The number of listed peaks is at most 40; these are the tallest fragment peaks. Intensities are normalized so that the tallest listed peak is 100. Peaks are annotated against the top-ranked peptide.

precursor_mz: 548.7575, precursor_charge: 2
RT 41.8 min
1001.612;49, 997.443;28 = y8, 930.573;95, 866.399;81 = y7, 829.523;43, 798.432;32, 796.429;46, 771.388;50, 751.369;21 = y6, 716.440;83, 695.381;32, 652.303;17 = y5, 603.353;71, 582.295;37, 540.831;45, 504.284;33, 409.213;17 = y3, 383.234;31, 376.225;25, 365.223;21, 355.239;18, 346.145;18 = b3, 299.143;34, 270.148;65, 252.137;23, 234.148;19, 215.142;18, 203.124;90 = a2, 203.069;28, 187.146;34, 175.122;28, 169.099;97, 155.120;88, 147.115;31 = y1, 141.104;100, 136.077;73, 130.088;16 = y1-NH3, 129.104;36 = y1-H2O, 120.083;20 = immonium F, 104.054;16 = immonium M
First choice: VMDVQDFDK
Confidence in the match: very strong
Elemental formula: C47H73N11O17S
Mass error: +8.9 ppm
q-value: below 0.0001
Observed mass: 1095.500 Da
Stretches of unproven order: Q5-D6, F7-D8

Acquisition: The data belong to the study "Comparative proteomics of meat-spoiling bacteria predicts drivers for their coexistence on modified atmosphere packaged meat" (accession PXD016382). Recorded for this sample: material: bacterial cells; medium: meat simulation medium; time: exponential growth phase. Proteins were cut into peptides with trypsin. Acquisition details: instrument Q Exactive HF-X, fragmentation HCD.